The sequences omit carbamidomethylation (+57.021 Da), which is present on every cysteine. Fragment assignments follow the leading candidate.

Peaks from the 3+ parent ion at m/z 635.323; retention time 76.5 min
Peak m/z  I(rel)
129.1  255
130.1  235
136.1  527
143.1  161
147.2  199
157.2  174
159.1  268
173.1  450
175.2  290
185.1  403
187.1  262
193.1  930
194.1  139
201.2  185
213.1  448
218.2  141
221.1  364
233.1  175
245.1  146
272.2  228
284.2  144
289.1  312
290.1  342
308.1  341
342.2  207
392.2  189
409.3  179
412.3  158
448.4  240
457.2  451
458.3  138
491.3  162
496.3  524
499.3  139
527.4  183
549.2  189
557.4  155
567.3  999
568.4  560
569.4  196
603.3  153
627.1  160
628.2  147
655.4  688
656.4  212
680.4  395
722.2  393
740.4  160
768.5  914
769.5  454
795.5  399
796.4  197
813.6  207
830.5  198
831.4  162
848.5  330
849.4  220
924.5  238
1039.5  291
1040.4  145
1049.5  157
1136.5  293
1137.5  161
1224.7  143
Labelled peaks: [(157.2, "y1-H2O"), (159.1, "Imm-W"), (175.2, "y1"), (245.1, "y2-NH3"), (284.2, "y5++"), (392.2, "y3-NH3"), (409.3, "y3"), (412.3, "b3"), (496.3, "y4"), (499.3, "b4"), (567.3, "y5"), (655.4, "b6"), (656.4, "b6 isotope"), (680.4, "y6"), (768.5, "b7"), (769.5, "b7 isotope"), (795.5, "y7"), (796.4, "y7 isotope"), (924.5, "y8"), (1039.5, "y9"), (1040.4, "y9 isotope"), (1136.5, "y10"), (1137.5, "y10 isotope"), (1224.7, "b11")]
Ranking:
1) KPWSGVIPDEDLASFSR, almost certain
Molecular formula: C86H130N22O27
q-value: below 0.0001
Observed mass: 1902.947 Da

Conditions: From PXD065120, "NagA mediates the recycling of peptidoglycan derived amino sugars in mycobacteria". Taxonomy: Mycolicibacterium smegmatis. The proteins underwent trypsin digestion. The measurements were made on Orbitrap Fusion. Fragment m/z values are accurate only to about 0.5.